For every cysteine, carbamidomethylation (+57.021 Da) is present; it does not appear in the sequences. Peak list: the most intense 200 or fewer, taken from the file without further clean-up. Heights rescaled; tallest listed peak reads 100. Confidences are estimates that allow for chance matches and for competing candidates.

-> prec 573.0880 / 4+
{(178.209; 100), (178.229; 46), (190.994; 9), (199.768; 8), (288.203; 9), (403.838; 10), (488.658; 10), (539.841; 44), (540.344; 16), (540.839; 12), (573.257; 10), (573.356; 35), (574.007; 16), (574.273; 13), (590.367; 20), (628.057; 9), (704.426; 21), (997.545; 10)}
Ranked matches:
1. LSK[GG]PTLENLTPVVLRPEIR: 60%
Annotated peaks: 288.20 = y2 | 539.84 = y9^2+ | 540.34 = y9^2+ M+1 | 590.37 = y10^2+ | 997.55 = b8

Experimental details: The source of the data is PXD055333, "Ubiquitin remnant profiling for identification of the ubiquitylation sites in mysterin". Species of origin: Homo sapiens. Experimental condition: strain: HEK293T; material: cells; genotype: mysterin wild type overexpression; extract: K-ε-GG ubiquitin remnant peptide enrichment. Digestion enzyme: trypsin. Run on Orbitrap Fusion Lumos, fragmented with HCD.